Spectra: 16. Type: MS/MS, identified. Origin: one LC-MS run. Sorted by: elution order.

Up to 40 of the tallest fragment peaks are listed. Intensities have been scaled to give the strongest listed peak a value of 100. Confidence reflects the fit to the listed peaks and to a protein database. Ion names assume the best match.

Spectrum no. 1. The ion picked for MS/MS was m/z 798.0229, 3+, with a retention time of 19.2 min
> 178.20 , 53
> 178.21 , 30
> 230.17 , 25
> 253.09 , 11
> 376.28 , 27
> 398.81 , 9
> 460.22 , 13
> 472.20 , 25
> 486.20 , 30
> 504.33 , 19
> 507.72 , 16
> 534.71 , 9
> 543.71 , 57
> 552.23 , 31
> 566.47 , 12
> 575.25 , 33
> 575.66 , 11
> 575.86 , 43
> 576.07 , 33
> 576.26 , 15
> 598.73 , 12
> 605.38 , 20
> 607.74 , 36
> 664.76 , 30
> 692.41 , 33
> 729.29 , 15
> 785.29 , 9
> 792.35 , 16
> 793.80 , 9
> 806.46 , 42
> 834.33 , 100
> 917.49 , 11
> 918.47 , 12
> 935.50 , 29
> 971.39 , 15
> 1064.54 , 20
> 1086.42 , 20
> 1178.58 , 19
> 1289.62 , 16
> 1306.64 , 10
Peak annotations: 376.28 y1+ +K(+229.16), 504.33 y2+ +Q, 605.38 y3+ +T, 692.41 y4+ +S, 806.46 y5+ +N, 935.50 y6+ +E, 1064.54 y7+ +E, 1178.58 y8+ +N, 1306.64 y9+ +Q, 460.22 b2+ +(+229.16)-DD, 575.25 b3+ +D, 834.33 b6+ +SGD, 971.39 b7+ +H, 486.20 b7++, 1086.42 b8+ +D, 543.71 b8++, 607.74 b9++ +Q, 664.76 b10++ +N, 729.29 b11++ +E, 793.80 b12++ +E, 917.49 y6-H2O+, 918.47 y6-NH3+, 1289.62 y9-NH3+, 534.71 b8-H2O++, 598.73 b9-H2O++, 785.29 b12-NH3++, 792.35 prec-NH3+++, 253.09 int DH, 230.17 tag ion
Candidate sequences:
1. (+229.16)-DDDSGDHDQNEENSTQK(+229.16) [firm]
Modified residues: a TMT 6/10/11-plex tag on the N-terminus and a TMT 6/10/11-plex tag on K17 | Protein match: Eukaryotic translation initiation factor 4E type 2 (Eif4e2, Q8BMB3) | Stretches of unproven order: D1-D2, S4-D6

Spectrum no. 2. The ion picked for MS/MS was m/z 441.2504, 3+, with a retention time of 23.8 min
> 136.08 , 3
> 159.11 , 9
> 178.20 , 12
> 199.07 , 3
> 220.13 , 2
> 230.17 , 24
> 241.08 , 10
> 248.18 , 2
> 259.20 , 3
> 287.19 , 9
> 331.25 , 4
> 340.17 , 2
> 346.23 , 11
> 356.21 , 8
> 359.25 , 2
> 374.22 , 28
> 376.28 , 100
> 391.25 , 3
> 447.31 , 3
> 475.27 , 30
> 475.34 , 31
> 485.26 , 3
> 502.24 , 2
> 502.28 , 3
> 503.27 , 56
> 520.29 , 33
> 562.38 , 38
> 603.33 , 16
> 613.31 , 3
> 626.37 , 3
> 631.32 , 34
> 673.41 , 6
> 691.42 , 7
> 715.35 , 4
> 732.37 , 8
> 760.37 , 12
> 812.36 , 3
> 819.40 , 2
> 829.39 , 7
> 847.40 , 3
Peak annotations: 376.28 y1+ +K(+229.16), 475.34 y2+ +V, 562.38 y3+ +S, 691.42 y4+ +E, 287.19 b1+ +(+229.16)-G, 374.22 b2+ +S, 503.27 b3+ +E, 631.32 b4+ +Q, 760.37 b5+ +E, 847.40 b6+ +S, 359.25 y1-NH3+, 673.41 y4-H2O+, 356.21 b2-H2O+, 485.26 b3-H2O+, 613.31 b4-H2O+, 829.39 b6-H2O+, 259.20 a1+, 346.23 a2+, 475.27 a3+, 603.33 a4+, 732.37 a5+, 819.40 a6+, 230.17 tag ion
Candidate sequences:
1. (+229.16)-GSEQESVK(+229.16) [firm]
Modified residues: a TMT 6/10/11-plex tag on the N-terminus and a TMT 6/10/11-plex tag on K8 | Protein match: cAMP-dependent protein kinase catalytic subunit alpha (Prkaca, P05132) | Stretches of unproven order: none

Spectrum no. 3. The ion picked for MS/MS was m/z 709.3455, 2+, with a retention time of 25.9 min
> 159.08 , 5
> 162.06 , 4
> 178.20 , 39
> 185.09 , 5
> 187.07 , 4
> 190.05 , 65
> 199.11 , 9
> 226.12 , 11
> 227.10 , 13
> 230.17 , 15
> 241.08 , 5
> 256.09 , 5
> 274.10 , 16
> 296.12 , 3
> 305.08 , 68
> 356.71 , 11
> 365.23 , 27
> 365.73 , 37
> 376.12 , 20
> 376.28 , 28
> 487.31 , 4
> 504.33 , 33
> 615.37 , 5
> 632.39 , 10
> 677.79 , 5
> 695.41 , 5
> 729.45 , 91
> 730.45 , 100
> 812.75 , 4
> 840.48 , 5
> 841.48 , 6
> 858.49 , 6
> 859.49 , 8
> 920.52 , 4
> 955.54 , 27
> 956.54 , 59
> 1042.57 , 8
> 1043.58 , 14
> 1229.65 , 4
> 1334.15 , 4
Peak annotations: 376.28 y1+ +K(+229.16), 504.33 y2+ +Q, 632.39 y3+ +Q, 729.45 y4+ +P, 858.49 y5+ +E, 955.54 y6+ +P, 1042.57 y7+ +S, 190.05 b1+ +(+42.01)-M(+15.99), 305.08 b2+ +D, 376.12 b3+ +A, 487.31 y2-NH3+, 615.37 y3-NH3+, 840.48 y5-H2O+, 241.08 b2-CH4SO+, 162.06 a1+, 159.08 int AS, 185.09 int SP, 187.07 int DA, 199.11 int PE-CO, 226.12 int PQ, 227.10 int PE, 256.09 int DAS-H2O, 274.10 int DAS, 230.17 tag ion, 841.48 y5-H2O+ M+1
Candidate sequences:
1. (+42.01)-M(+15.99)DASPEPQQK(+229.16) [firm]
Modified residues: acetylation on the N-terminus, oxidation on M1 and a TMT 6/10/11-plex tag on K10 | Protein match: Sulfate anion transporter 1 (Slc26a1, P58735) | Stretches of unproven order: none

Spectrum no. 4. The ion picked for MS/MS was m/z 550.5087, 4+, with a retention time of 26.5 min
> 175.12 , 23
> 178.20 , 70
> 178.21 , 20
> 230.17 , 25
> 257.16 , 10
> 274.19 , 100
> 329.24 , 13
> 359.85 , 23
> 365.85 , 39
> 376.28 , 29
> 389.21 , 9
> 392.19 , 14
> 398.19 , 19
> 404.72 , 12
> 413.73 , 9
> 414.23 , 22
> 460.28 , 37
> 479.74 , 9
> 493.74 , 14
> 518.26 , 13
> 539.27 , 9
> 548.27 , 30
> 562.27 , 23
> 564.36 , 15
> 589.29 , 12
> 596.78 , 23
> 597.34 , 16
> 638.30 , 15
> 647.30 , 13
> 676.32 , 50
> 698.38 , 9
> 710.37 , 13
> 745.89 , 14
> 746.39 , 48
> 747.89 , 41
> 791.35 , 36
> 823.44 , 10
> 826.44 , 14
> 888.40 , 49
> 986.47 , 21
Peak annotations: 175.12 y1+ +R, 274.19 y2+ +V, 389.21 y3+ +D, 518.26 y4+ +E, 589.29 y5+ +A, 676.32 y6+ +S, 791.35 y7+ +D, 888.40 y8+ +P, 329.24 b1+ +(+229.16)-V, 460.28 b2+ +M, 597.34 b3+ +H, 698.38 b4+ +T, 826.44 b5+ +Q, 986.47 b6+ +C(+57.02), 493.74 b6++, 562.27 b7++ +H, 257.16 y2-NH3+, 404.72 b5-H2O++, 596.78 b8-H2O++, 647.30 b9-H2O++, 230.17 tag ion
Candidate sequences:
1. (+229.16)-VMHTQC(+57.02)HSTPDSAEDVR [firm]
Modified residues: a TMT 6/10/11-plex tag on the N-terminus and carbamidomethylation on C6 | Protein match: Alpha-2-HS-glycoprotein (Ahsg, P29699) | Stretches of unproven order: S8-T9

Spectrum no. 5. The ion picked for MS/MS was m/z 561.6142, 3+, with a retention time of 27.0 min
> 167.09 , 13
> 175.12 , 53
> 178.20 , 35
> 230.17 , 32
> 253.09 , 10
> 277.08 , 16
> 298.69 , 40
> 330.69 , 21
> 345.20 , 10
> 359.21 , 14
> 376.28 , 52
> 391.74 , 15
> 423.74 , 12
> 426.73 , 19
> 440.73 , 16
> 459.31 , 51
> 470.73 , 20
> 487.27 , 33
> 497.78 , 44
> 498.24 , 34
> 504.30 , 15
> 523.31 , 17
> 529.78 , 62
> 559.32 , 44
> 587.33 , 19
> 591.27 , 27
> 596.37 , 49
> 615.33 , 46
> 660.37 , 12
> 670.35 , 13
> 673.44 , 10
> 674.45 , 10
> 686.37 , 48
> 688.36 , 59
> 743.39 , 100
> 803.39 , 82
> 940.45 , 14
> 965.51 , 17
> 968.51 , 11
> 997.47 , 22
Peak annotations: 175.12 y1+ +R, 559.32 y5+, 688.36 y6+ +E, 803.39 y7+ +D, 940.45 y8+ +H, 470.73 y8++, 997.47 y9+ +G, 359.21 b1+ +(+229.16)-E, 487.27 b2+ +Q, 615.33 b3+ +Q, 686.37 b4+ +A, 743.39 b5+ +G, 440.73 b6++ +H, 498.24 b7++ +D, 591.27 b9++ +EG, 670.35 y6-H2O+, 587.33 a3+, 253.09 int HD, 230.17 tag ion
Candidate sequences:
1. (+229.16)-EQQAGHDEGVLDR [firm]
Modified residues: a TMT 6/10/11-plex tag on the N-terminus | Protein match: Bone morphogenetic protein receptor type-2 (Bmpr2, O35607) | Stretches of unproven order: V10-D12

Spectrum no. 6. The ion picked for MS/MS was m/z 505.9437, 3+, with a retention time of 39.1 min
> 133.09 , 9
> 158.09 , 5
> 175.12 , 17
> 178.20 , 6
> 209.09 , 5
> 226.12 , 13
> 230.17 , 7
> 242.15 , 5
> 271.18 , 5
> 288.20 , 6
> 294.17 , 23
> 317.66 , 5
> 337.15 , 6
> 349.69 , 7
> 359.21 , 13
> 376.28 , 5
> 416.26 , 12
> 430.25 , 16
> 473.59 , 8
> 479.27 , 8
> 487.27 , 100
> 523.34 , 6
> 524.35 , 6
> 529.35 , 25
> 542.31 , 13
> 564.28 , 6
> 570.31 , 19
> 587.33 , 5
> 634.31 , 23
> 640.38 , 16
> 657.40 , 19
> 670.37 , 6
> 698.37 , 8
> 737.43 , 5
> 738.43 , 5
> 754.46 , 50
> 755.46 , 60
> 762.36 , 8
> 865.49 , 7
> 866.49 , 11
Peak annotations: 175.12 y1+ +R, 288.20 y2+ +I, 416.26 y3+ +Q, 529.35 y4+ +L, 657.40 y5+ +Q, 754.46 y6+ +P, 359.21 b1+ +(+229.16)-E, 430.25 b2+ +A, 487.27 b3+ +G, 634.31 b4+ +M(+15.99), 762.36 b5+ +Q, 158.09 y1-NH3+, 271.18 y2-NH3+, 640.38 y5-NH3+, 737.43 y6-NH3+, 865.49 y7-NH3+, 570.31 b4-CH4SO+, 698.37 b5-CH4SO+, 226.12 int QP, 242.15 int QL, 230.17 tag ion
Candidate sequences:
1. (+229.16)-EAGM(+15.99)QPQLQIR [firm]
Modified residues: a TMT 6/10/11-plex tag on the N-terminus and oxidation on M4 | Protein match: Hypoxia up-regulated protein 1 (Hyou1, Q9JKR6) | Stretches of unproven order: none

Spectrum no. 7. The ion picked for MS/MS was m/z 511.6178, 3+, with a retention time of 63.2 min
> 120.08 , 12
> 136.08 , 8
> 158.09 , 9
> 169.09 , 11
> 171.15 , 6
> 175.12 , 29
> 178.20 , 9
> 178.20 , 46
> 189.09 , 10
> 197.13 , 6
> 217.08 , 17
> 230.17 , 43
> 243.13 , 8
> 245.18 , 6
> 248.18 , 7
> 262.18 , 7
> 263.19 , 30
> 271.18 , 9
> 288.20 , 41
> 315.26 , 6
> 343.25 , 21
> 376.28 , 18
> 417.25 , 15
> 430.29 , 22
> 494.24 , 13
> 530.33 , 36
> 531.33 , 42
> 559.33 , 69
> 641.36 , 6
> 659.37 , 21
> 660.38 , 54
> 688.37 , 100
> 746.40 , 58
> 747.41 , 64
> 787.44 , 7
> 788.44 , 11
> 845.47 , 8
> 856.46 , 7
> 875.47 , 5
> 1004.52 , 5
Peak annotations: 175.12 y1+ +R, 288.20 y2+ +L, 417.25 y3+ +E, 530.33 y4+ +L, 659.37 y5+ +E, 746.40 y6+ +S, 845.47 y7+ +V, 343.25 b1+ +(+229.16)-L, 430.29 b2+ +S, 559.33 b3+ +E, 688.37 b4+ +E, 787.44 b5+ +V, 158.09 y1-NH3+, 271.18 y2-NH3+, 641.36 y5-H2O+, 856.46 b6-H2O+, 315.26 a1+, 531.33 a3+, 660.38 a4+, 189.09 int SE-CO, 217.08 int SE, 243.13 int EL, 230.17 tag ion
Candidate sequences:
1. (+229.16)-LSEEVSELELR [firm]
Modified residues: a TMT 6/10/11-plex tag on the N-terminus | Protein match: Caspase-8 (Casp8, O89110) | Stretches of unproven order: none

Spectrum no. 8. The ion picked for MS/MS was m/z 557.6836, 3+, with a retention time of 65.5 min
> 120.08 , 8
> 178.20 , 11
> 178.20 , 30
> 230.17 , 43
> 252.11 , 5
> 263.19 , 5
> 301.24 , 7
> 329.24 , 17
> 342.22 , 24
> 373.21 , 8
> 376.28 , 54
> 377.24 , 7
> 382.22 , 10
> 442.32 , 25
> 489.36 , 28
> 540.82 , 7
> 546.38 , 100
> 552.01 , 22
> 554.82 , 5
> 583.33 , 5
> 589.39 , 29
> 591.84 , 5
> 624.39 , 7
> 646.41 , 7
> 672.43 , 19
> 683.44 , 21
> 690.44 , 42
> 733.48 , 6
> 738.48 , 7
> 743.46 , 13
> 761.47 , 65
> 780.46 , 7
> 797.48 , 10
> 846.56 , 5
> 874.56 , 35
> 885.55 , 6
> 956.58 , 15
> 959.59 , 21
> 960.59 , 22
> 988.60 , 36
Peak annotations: 376.28 y1+ +K(+229.16), 489.36 y2+ +L, 546.38 y3+ +G, 683.44 y4+ +H, 342.22 y4++, 797.48 y5+ +N, 329.24 b1+ +(+229.16)-V, 442.32 b2+ +L, 589.39 b3+ +F, 690.44 b4+ +T, 761.47 b5+ +A, 874.56 b6+ +L, 988.60 b7+ +N, 591.84 b9++ +HG, 780.46 y5-NH3+, 672.43 b4-H2O+, 743.46 b5-H2O+, 554.82 b8-NH3++, 583.33 b9-NH3++, 301.24 a1+, 733.48 a5+, 846.56 a6+, 552.01 prec-NH3+++, 252.11 int NH, 120.08 Imm-F, 230.17 tag ion
Candidate sequences:
1. (+229.16)-VLFTALNHGLK(+229.16) [firm]
Modified residues: a TMT 6/10/11-plex tag on the N-terminus and a TMT 6/10/11-plex tag on K11 | Protein match: Sphingomyelin phosphodiesterase (Smpd1, Q04519) | Stretches of unproven order: none

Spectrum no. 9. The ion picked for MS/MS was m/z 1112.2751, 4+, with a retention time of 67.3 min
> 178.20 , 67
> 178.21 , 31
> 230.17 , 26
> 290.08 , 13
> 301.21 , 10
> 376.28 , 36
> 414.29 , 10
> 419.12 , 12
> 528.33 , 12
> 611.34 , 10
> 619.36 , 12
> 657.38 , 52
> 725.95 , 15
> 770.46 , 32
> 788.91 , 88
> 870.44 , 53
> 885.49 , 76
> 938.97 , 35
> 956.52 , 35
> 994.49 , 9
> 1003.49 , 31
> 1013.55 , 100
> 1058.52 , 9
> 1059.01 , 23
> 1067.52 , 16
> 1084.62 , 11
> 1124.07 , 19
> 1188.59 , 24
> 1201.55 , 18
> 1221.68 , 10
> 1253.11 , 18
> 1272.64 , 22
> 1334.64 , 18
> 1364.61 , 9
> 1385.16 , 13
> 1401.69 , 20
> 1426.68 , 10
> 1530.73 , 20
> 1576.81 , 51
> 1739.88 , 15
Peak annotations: 376.28 y1+ +K(+229.16), 619.36 y3+ +QD, 1221.68 y8+, 611.34 y8++, 1576.81 y11+ +PEE, 788.91 y11++, 1739.88 y12+ +Y, 870.44 y12++, 938.97 y13++ +H, 1003.49 y14++ +E, 1067.52 y15++ +Q, 1124.07 y16++ +I, 1188.59 y17++ +E, 1253.11 y18++ +E, 1334.64 y19++ +Y, 1385.16 y20++ +T, 301.21 b1+ +(+229.16)-A, 414.29 b2+ +L, 528.33 b3+ +N, 657.38 b4+ +E, 770.46 b5+ +I, 885.49 b6+ +D, 956.52 b7+ +A, 1013.55 b8+ +G, 1272.64 b10+ +VC(+57.02), 1401.69 b11+ +E, 1530.73 b12+ +E, 994.49 y14-H2O++, 1058.52 y15-H2O++, 1059.01 y15-NH3++, 290.08 int C(+57.02)E, 419.12 int C(+57.02)EE, 230.17 tag ion
Candidate sequences:
1. (+229.16)-ALNEIDAGVC(+57.02)EEM(+15.99)TYEEIQEHYPEEFALRDQDK(+229.16) [firm]
Modified residues: a TMT 6/10/11-plex tag on the N-terminus, carbamidomethylation on C10, oxidation on M13 and a TMT 6/10/11-plex tag on K33 | Protein match: 6-phosphofructo-2-kinase/fructose-2,6-bisphosphatase 1 (Pfkfb1, P70266) | Stretches of unproven order: V9-C10, P23-E25, F26-D30, Q31-D32

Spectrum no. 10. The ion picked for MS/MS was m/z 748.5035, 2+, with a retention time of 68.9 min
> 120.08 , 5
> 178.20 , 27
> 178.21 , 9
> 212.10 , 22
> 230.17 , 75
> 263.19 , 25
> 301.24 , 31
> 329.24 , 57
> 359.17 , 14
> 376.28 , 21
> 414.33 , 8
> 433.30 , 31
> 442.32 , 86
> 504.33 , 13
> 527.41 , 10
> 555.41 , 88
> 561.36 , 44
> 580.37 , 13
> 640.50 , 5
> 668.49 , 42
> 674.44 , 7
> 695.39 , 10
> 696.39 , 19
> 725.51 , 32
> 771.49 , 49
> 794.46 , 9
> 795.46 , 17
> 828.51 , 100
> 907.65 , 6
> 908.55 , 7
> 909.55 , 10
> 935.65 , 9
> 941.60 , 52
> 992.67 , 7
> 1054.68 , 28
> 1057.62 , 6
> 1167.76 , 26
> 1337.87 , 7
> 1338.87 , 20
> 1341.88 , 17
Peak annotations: 376.28 y1+ +K(+229.16), 433.30 y2+ +G, 504.33 y3+ +A, 561.36 y4+ +G, 674.44 y5+ +I, 771.49 y6+ +P, 828.51 y7+ +G, 941.60 y8+ +L, 1054.68 y9+ +L, 1167.76 y10+ +L, 329.24 b1+ +(+229.16)-V, 442.32 b2+ +L, 555.41 b3+ +L, 668.49 b4+ +L, 725.51 b5+ +G, 935.65 b7+ +PI, 992.67 b8+ +G, 301.24 a1+, 414.33 a2+, 527.41 a3+, 640.50 a4+, 907.65 a7+, 230.17 tag ion
Candidate sequences:
1. (+229.16)-VLLLGPIGAGK(+229.16) [firm]
Modified residues: a TMT 6/10/11-plex tag on the N-terminus and a TMT 6/10/11-plex tag on K11 | Protein match: Interferon-induced protein 44 (Ifi44, Q8BV66) | Stretches of unproven order: none

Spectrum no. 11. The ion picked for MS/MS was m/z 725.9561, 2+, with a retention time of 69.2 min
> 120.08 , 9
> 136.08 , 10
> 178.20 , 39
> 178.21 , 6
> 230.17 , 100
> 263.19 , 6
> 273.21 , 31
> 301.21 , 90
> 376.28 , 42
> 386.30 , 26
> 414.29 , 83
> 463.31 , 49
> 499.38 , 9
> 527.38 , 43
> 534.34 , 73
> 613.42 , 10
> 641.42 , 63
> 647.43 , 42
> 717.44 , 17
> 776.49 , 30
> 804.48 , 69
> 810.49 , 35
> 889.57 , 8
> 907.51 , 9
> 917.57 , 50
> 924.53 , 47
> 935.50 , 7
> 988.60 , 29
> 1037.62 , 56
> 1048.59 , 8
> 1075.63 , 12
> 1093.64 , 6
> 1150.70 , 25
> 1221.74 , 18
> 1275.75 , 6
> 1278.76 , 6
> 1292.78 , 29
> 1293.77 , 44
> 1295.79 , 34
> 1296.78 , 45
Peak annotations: 376.28 y1+ +K(+229.16), 463.31 y2+ +S, 534.34 y3+ +A, 647.43 y4+ +I, 810.49 y5+ +Y, 924.53 y6+ +N, 1037.62 y7+ +L, 1150.70 y8+ +I, 301.21 b1+ +(+229.16)-A, 414.29 b2+ +I, 527.38 b3+ +L, 641.42 b4+ +N, 804.48 b5+ +Y, 917.57 b6+ +I, 988.60 b7+ +A, 1075.63 b8+ +S, 907.51 y6-NH3+, 273.21 a1+, 386.30 a2+, 499.38 a3+, 613.42 a4+, 776.49 a5+, 889.57 a6+, 717.44 prec-NH3++, 136.08 Imm-Y, 230.17 tag ion
Candidate sequences:
1. (+229.16)-AILNYIASK(+229.16) [firm]
Modified residues: a TMT 6/10/11-plex tag on the N-terminus and a TMT 6/10/11-plex tag on K9 | Protein match: Glutathione S-transferase A3 (Gsta3, P30115) | Stretches of unproven order: none

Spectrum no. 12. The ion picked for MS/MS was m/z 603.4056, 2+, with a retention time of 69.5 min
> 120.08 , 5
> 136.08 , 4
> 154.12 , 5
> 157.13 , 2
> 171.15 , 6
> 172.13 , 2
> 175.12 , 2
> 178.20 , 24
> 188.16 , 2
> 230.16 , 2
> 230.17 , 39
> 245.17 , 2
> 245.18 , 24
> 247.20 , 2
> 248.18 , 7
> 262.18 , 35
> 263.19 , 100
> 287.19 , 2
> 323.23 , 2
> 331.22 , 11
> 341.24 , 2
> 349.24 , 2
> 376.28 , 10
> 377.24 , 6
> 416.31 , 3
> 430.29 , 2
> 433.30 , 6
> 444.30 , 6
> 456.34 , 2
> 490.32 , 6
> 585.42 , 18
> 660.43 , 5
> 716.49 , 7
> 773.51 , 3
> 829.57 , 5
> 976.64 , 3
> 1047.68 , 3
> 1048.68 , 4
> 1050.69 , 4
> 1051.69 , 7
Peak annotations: 376.28 y1+ +K(+229.16), 433.30 y2+ +G, 716.49 y5+ +LGL, 829.57 y6+ +L, 377.24 b1+ +(+229.16)-F, 490.32 b2+ +L, 660.43 b4+ +LG, 773.51 b5+ +L, 349.24 a1+, 120.08 Imm-F, 230.17 tag ion
Candidate sequences:
1. (+229.16)-FLLGLGK(+229.16) [good]
Modified residues: a TMT 6/10/11-plex tag on the N-terminus and a TMT 6/10/11-plex tag on K7 | Protein match: Cap-specific mRNA (nucleoside-2'-O-)-methyltransferase 1 (Cmtr1, Q9DBC3) | Stretches of unproven order: L3-G4

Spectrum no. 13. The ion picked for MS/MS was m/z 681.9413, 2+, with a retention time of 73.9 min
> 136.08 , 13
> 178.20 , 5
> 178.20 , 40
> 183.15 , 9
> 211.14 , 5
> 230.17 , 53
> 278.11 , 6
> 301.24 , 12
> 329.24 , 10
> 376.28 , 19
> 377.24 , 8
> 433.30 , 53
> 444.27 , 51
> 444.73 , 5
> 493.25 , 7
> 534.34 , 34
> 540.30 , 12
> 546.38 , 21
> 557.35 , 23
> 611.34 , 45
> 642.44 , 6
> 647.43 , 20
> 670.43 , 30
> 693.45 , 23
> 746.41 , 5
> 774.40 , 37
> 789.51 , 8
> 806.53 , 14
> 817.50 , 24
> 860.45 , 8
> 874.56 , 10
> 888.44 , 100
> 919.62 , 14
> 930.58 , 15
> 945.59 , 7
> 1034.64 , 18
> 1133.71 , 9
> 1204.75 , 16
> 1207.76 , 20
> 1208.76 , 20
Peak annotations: 376.28 y1+ +K(+229.16), 433.30 y2+ +G, 546.38 y3+ +L, 693.45 y4+ +F, 806.53 y5+ +L, 919.62 y6+ +L, 1034.64 y7+ +D, 329.24 b1+ +(+229.16)-V, 444.27 b2+ +D, 557.35 b3+ +L, 670.43 b4+ +L, 817.50 b5+ +F, 930.58 b6+ +L, 789.51 y5-NH3+, 301.24 a1+, 642.44 a4+, 230.17 tag ion
Candidate sequences:
1. (+229.16)-VDLLFLGK(+229.16) [firm]
Modified residues: a TMT 6/10/11-plex tag on the N-terminus and a TMT 6/10/11-plex tag on K8 | Stretches of unproven order: none

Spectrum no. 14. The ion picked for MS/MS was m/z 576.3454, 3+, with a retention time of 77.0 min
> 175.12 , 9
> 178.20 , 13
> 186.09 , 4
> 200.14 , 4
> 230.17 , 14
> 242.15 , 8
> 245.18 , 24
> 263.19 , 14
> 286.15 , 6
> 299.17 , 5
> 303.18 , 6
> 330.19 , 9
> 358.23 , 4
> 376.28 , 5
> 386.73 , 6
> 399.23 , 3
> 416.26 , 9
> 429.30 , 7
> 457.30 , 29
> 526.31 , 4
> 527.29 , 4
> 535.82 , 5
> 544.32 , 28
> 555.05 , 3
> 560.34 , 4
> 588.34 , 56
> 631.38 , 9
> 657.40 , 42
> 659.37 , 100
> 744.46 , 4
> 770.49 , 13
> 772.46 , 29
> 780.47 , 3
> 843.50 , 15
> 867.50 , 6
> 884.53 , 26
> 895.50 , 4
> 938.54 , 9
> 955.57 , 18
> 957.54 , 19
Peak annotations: 175.12 y1+ +R, 303.18 y2+ +Q, 416.26 y3+ +I, 544.32 y4+ +Q, 657.40 y5+ +L, 770.49 y6+ +L, 884.53 y7+ +N, 955.57 y8+ +A, 358.23 b2+ +(+229.16)-AG, 457.30 b3+ +V, 588.34 b4+ +M, 659.37 b5+ +A, 772.46 b6+ +L, 843.50 b7+ +A, 957.54 b8+ +N, 286.15 y2-NH3+, 399.23 y3-NH3+, 526.31 y4-H2O+, 527.29 y4-NH3+, 867.50 y7-NH3+, 938.54 y8-NH3+, 429.30 a3+, 560.34 a4+, 631.38 a5+, 744.46 a6+, 186.09 int AN, 242.15 int LQ, 299.17 int LAN, 230.17 tag ion
Candidate sequences:
1. (+229.16)-AGVMALANLLQIQR [firm]
Modified residues: a TMT 6/10/11-plex tag on the N-terminus | Protein match: RNA transcription, translation and transport factor protein (RTRAF, Q9CQE8) | Stretches of unproven order: A1-G2

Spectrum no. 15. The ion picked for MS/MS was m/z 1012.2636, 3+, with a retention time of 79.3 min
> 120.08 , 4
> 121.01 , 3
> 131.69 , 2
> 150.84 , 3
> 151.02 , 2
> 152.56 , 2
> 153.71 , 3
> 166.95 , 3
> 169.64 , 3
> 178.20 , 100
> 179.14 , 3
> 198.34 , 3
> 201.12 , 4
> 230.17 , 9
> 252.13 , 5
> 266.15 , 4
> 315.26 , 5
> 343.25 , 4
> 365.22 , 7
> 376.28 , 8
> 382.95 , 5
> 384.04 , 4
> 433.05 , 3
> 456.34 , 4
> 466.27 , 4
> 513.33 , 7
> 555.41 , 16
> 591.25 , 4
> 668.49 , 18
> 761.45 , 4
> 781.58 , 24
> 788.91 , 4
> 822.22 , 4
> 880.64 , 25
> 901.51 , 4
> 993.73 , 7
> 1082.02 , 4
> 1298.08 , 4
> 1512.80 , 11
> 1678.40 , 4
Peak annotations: 376.28 y1+ +K(+229.16), 513.33 y2+ +H, 761.45 y4+ +FT, 788.91 y12++, 343.25 b1+ +(+229.16)-L, 456.34 b2+ +L, 555.41 b3+ +V, 668.49 b4+ +I, 781.58 b5+ +L, 880.64 b6+ +V, 993.73 b7+ +I, 901.51 y6-CH4SO+, 1512.80 y12-CH4SO+, 315.26 a1+, 266.15 int PPA, 365.22 int PPAV, 466.27 int PPAVT, 120.08 Imm-F, 230.17 tag ion
Candidate sequences:
1. (+229.16)-LLVILVIPPAVTPGTDQLGM(+15.99)FTHK(+229.16) [good]
Modified residues: a TMT 6/10/11-plex tag on the N-terminus, oxidation on M20 and a TMT 6/10/11-plex tag on K24 | Protein match: Chitinase domain-containing protein 1 (Chid1, Q922Q9) | Stretches of unproven order: P8-T12, P13-M20, F21-T22

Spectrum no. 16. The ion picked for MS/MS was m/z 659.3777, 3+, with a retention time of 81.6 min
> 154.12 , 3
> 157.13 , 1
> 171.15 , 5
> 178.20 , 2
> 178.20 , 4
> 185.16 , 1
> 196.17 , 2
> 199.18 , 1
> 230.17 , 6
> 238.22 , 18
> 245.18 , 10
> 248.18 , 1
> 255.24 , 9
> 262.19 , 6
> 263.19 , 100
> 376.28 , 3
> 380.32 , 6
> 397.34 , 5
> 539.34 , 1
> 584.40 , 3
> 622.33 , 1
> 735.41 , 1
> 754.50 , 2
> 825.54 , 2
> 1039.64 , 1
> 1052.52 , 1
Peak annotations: 622.33 y6+, 735.41 y7+ +L, 1052.52 y10+ +DMA, 584.40 b4+, 754.50 b6+ +LG, 825.54 b7+ +A, 1039.64 b9+ +VD, 230.17 tag ion
Candidate sequences:
1. (+229.16)-ALVALGAVDMALYAVGGR [good]
Modified residues: a TMT 6/10/11-plex tag on the N-terminus | Stretches of unproven order: A1-A4, L5-G6, M10-A11, Y13-R18

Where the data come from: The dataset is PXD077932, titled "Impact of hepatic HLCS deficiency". Source species: Mus musculus. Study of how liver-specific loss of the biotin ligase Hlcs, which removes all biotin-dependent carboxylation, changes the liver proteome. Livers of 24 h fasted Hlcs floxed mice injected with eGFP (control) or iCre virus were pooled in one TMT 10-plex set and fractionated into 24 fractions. The proteins underwent trypsin digestion. Mass spectrometer: Orbitrap Fusion Lumos. Fragmentation method: HCD.